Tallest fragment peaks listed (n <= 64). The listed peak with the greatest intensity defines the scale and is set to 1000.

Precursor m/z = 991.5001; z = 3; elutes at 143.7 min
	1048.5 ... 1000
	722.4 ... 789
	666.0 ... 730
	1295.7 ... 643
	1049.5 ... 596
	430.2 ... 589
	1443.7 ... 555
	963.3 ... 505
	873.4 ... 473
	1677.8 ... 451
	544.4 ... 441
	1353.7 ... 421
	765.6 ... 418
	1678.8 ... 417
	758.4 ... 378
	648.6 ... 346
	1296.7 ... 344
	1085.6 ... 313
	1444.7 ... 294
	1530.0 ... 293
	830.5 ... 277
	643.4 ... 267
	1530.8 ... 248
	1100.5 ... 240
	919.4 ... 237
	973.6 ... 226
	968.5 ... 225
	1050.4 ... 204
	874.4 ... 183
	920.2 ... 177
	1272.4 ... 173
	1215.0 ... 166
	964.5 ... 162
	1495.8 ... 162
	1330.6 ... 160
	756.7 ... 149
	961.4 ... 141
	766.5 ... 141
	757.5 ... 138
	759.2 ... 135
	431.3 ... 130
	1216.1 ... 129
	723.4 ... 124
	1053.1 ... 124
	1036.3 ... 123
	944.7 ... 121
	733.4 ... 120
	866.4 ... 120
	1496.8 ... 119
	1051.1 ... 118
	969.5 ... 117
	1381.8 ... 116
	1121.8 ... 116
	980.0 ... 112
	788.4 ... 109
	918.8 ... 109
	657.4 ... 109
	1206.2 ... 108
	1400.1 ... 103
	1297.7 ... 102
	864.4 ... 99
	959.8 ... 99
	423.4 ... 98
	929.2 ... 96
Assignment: (tmt)-SEASEWEPNAISFPLVLDDVNPSAR (prob. 0.99)
Formula: C129[13C]4H203N32[15N]O44
Mass error: +0.6 ppm
Cleavages seen: 13 of 24
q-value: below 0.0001
Organism: Homo sapiens
What each peak is:
430.2: y4
544.4: y5
643.4: y6
758.4: y7
873.4: y8
1085.6: y10
1295.7: y12
648.6: y12^2+
765.6: y14^2+
963.3: y18^2+
733.4: b5
919.4: b6
1048.5: b7
1330.6: b10
666.0: b10^2+
1443.7: b11
1677.8: b13
944.7: b15^2+
1215.0: b20^2+
1272.4: b21^2+
1400.1: b24^2+
968.5: y9-H2O
830.5: b13-H2O^2+
1206.2: b20-H2O^2+
431.3: y4 iso1
759.2: y7 iso1
874.4: y8 iso1
920.2: b6 iso1
1049.5: b7 iso1
1296.7: y12 iso1
1444.7: b11 iso1
1678.8: b13 iso1

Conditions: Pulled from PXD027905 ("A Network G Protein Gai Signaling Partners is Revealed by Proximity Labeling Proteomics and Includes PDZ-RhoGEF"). The sample was sourced from Homo sapiens. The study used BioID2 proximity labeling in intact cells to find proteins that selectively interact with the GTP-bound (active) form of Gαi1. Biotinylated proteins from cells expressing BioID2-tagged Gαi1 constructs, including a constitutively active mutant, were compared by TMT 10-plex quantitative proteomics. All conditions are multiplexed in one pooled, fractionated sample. The proteins underwent trypsin digestion. Instrument used: Orbitrap Fusion. Fragmentation used: CID. Fragment masses are of low resolution, good to about 0.5 m/z.